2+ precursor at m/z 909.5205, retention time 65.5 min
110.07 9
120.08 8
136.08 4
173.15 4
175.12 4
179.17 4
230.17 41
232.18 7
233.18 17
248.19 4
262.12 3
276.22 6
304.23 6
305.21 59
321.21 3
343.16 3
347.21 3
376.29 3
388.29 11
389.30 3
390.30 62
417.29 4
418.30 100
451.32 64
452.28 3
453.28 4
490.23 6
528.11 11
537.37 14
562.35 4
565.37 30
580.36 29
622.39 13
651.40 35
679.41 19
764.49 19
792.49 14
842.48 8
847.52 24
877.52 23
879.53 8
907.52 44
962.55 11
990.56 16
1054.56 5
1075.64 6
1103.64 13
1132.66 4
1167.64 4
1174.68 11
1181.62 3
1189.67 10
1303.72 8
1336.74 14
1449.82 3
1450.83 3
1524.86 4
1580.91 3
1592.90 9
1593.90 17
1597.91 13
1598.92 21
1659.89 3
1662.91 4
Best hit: (tmtpro)-IFGGLDM(ox)LAEK(tmtpro)
Estimated confidence: 0.99
Lower-ranked matches: n/a
Elemental formula: C70[13C]14H138N14[15N]4O23S | Precursor error: +0.6 ppm | Matched intensity: 73% | Bond coverage: 10 of 10 | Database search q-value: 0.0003 | Protein match: Acidic leucine-rich nuclear phosphoprotein 32 family member B (ANP32B, Q92688) | Protein positions: 76-86 | Observed mass: 1817.026 Da | Residues whose order the peaks leave open: none
What each peak is: imm F (120.08); internal FGG (262.12); intact tag (305.21); internal GGLD (343.16); a1 (390.30); b1 (418.30); y1 (451.32); a2 (537.37); y2-H2O (562.35); b2 (565.37); y2 (580.36); b3 (622.39); y3 (651.40); b4 (679.41); y4 (764.49); b5 (792.49); y5-CH4SO (847.52); p-CH4SO(2+) (877.52); a6 (879.53); b6 (907.52); y6-CH4SO (962.55); b7-CH4SO (990.56); b7 (1054.56); b8-CH4SO (1103.64); y8-CH4SO (1132.66); b8 (1167.64); b9-CH4SO (1174.68); y9-CH4SO (1189.67); b10-CH4SO (1303.72); y10-CH4SO (1336.74)

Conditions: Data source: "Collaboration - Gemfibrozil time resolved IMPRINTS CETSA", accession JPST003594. Species sampled: Homo sapiens. Recorded for this sample: strain: PC3; fraction: 18. Protease used: trypsin. Measured on Q Exactive (HCD).